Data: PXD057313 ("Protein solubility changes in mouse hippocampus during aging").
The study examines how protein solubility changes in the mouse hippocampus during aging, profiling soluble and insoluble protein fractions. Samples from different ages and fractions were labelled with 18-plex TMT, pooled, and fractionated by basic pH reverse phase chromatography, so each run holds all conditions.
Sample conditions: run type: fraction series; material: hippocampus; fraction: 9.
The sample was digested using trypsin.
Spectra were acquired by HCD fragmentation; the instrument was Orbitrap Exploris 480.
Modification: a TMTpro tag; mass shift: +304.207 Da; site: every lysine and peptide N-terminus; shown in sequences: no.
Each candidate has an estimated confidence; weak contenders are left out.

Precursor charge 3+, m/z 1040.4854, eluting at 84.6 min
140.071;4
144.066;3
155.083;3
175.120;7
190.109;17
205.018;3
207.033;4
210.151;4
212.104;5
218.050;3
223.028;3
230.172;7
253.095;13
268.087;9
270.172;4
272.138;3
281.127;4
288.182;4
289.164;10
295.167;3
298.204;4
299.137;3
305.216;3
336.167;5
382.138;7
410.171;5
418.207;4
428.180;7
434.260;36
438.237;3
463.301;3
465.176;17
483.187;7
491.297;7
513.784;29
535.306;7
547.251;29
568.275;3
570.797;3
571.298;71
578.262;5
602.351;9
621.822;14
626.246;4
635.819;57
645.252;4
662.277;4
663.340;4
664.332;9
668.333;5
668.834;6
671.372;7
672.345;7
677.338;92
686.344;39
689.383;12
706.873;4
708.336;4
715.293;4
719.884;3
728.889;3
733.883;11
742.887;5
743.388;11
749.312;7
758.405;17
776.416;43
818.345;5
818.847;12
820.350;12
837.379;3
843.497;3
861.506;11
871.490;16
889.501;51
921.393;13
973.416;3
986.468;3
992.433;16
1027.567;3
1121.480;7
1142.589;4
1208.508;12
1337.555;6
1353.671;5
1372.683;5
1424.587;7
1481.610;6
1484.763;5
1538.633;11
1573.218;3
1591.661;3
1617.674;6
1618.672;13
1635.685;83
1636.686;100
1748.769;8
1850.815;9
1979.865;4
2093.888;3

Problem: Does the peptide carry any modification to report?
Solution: No modification to report.

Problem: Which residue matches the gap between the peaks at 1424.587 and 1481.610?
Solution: The residue matching the gap of 57.023 is glycine (G), residue mass 57.021.

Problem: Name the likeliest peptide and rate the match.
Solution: EPASSIHDETLPGGSESEATASDEENR, near certain, 99%

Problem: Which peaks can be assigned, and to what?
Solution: 155.083 [internal PG], 175.120 [y1], 212.104 [internal PGG], 253.095 [internal HD], 272.138 [y2-NH3], 289.164 [y2], 299.137 [internal PGGS], 305.216 [tag ion], 382.138 [internal HDE], 418.207 [y3], 428.180 [internal PGGSE], 434.260 [b1], 483.187 [internal HDET], 513.784 [b7++], 547.251 [y4], 571.298 [b8++], 602.351 [b3], 635.819 [b9++], 645.252 [y5-NH3], 662.277 [y5], 671.372 [b4-H2O], 677.338 [b10-H2O++], 686.344 [b10++], 689.383 [b4], 733.883 [b11-H2O++], 742.887 [b11++], 749.312 [y6], 758.405 [b5-H2O], 776.416 [b5], 818.345 [y16++], 820.350 [y7], 861.506 [a6], 871.490 [b6-H2O], 889.501 [b6], 921.393 [y8], 992.433 [y9], 1121.480 [y10], 1208.508 [y11], 1337.555 [y12], 1353.671 [b10-H2O], 1424.587 [y13], 1481.610 [y14], 1484.763 [b11], 1538.633 [y15], 1617.674 [y16-H2O], 1635.685 [y16], 1636.686 [y16 M+1], 1748.769 [y17], 2093.888 [y20]

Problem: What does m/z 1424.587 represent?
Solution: The peak at m/z 1424.587 is the ion y13, which here means the last 13 residues (SESEATASDEENR), charge 1+.

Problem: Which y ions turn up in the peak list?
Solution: y1, y2, y3, y4, y5, y6, y7, y8, y9, y10, y11, y12, y13, y14, y15, y16, y17 and y20.